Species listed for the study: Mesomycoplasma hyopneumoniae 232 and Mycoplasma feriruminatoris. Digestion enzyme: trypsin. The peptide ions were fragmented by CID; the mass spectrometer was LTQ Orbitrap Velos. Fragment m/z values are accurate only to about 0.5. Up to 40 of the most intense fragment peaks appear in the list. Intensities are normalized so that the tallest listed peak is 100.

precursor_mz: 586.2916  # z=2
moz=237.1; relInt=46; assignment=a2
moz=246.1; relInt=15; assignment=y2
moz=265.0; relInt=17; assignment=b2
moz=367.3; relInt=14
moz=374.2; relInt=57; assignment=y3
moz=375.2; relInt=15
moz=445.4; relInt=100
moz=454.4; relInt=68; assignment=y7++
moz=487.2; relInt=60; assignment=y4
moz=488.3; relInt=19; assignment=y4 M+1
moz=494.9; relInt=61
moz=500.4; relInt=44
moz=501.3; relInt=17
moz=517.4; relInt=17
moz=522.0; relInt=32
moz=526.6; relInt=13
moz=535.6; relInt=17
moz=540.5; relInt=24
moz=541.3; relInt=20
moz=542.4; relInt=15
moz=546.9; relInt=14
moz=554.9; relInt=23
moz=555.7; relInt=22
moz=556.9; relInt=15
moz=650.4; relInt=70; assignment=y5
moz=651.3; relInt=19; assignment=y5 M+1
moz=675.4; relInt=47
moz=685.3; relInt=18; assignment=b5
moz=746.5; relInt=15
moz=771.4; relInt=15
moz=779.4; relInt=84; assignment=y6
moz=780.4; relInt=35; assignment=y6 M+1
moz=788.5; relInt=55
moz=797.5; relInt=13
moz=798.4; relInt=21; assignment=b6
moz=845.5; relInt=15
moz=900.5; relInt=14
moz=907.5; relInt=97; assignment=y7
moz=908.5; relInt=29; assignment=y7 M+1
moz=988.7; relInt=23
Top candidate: TYQEYLQAR
Confidence: firm
Modified residues: none; Molecular formula: C52H78N14O17; Precursor error: +1.5 ppm; Bond coverage: 6 of 8; From protein: Phosphate acetyltransferase (pta, Q600E9); Residues: 2-10; Taxon: Mesomycoplasma hyopneumoniae; Neutral mass: 1170.569 Da